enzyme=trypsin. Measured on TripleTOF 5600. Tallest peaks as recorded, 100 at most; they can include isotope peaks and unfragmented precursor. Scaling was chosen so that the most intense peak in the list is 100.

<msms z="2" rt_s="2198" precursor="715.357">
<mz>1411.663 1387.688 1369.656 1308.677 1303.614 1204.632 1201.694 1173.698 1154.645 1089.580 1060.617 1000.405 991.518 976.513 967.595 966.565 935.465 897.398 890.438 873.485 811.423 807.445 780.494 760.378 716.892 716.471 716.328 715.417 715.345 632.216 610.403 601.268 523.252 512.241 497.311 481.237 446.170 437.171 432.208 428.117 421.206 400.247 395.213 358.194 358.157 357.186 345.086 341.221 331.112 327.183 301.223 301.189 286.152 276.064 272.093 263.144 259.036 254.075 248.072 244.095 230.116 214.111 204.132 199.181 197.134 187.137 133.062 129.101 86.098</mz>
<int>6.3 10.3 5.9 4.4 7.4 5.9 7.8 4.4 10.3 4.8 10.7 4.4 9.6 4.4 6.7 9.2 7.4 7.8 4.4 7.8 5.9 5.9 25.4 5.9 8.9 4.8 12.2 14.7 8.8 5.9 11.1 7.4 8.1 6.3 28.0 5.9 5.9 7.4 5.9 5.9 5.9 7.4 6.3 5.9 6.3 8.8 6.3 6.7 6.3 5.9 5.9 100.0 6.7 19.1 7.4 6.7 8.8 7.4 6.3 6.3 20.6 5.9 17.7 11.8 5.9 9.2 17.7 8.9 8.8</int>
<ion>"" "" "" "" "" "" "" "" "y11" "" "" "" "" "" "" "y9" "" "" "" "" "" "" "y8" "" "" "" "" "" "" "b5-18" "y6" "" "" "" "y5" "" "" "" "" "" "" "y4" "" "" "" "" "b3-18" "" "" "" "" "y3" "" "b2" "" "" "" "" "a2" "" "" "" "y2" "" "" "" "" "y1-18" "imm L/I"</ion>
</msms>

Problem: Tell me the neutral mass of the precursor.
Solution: Applying (m/z − 1.00728) × 2 yields 1428.699 Da.

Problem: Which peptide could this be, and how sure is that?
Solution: DC(+57.02)STWGLLPVPGK
Match probability: 0.99
Lower-ranked matches: none found